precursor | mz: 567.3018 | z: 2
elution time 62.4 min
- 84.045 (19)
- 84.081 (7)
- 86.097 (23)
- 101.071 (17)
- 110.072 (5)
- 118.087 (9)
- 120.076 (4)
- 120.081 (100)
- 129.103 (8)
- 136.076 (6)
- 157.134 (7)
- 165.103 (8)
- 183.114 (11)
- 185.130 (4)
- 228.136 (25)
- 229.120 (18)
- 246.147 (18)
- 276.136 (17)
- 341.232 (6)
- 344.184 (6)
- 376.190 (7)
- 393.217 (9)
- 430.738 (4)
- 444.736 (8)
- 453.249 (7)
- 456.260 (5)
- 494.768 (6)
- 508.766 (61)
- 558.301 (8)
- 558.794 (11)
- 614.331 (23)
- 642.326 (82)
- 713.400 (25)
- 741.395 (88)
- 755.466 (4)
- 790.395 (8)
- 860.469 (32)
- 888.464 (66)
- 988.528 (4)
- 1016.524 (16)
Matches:
1. ALRDGEVFQV (prob. 0.99)
Theoretical neutral mass: 1132.5877 Da; Error: +1.2 ppm; Matched intensity: 89%; Bonds covered: 7 of 9; Source protein: Neuralized-like protein 4 (NEURL4, Q96JN8); Protein positions: 559-568
Explained peaks:
118.09	y1
246.15	y2
393.22	y3
185.13	b2
341.23	b3
456.26	b4
642.33	b6
741.40	b7
888.46	b8
444.74	b8²⁺
1016.52	b9
508.77	b9²⁺
228.14	y2-H2O
229.12	y2-NH3
376.19	y3-NH3
157.13	a2
614.33	a6
713.40	a7
860.47	a8
988.53	a9
558.30	p-H2O²⁺
558.79	p-NH3²⁺
276.14	FQ internal
84.05	imm. E-H2O
86.10	imm. L/I
101.07	imm. Q
120.08	imm. F

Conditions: The sample under study is from Homo sapiens. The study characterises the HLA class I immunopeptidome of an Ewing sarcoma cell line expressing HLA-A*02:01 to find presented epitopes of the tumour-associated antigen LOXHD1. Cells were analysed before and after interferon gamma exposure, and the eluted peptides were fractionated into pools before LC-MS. No protease digestion was performed before the peptides were measured. Tandem mass spectra were obtained on Orbitrap Fusion by means of HCD fragmentation.